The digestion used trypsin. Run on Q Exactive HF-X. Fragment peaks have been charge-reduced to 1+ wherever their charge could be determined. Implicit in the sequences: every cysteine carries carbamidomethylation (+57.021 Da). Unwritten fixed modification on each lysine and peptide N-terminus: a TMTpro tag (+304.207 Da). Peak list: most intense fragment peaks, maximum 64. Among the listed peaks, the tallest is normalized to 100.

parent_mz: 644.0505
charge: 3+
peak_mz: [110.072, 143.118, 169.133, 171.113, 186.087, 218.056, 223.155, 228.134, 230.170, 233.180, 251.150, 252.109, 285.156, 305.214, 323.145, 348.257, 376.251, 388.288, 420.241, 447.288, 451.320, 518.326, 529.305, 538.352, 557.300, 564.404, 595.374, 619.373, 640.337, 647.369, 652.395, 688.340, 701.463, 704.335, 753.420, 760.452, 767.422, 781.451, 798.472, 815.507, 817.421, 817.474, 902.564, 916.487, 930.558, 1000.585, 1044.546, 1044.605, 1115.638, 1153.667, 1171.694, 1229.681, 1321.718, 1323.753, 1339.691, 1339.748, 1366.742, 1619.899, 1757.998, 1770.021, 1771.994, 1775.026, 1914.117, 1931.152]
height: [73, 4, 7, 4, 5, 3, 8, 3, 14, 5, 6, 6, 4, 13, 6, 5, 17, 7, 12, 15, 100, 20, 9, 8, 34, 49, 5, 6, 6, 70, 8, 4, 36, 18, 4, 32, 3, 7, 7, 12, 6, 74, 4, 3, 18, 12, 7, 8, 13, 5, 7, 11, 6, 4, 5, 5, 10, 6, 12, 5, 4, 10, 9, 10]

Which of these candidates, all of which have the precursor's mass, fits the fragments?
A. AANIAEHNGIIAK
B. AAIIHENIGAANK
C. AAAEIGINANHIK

AAAEIGINANHIK, option C. The b and y ions that match come to 3 for A, 3 for B and 16 for C.

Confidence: 0.99
Fragment matches: imm H = 110.07, internal IG-CO = 143.12, internal IG = 171.11, internal NA = 186.09, internal HI-CO = 223.16, internal IN = 228.13, internal HI = 251.15, internal NH = 252.11, internal GIN = 285.16, tag ion = 305.21, internal ANH = 323.15, a1+ = 348.26, b1+ = 376.25, b2+ = 447.29, y1+ = 451.32, b3+ = 518.33, y2+ = 564.40, a4+ = 619.37, b4+ = 647.37, y3+ = 701.46, b5+ = 760.45, y4-NH3+ = 798.47, y4+ = 815.51, b6+ = 817.47, a7+ = 902.56, b7+ = 930.56, y6+ = 1000.59, b8+ = 1044.61, b9+ = 1115.64, y8-NH3+ = 1153.67, b10+ = 1229.68, b11+ = 1366.74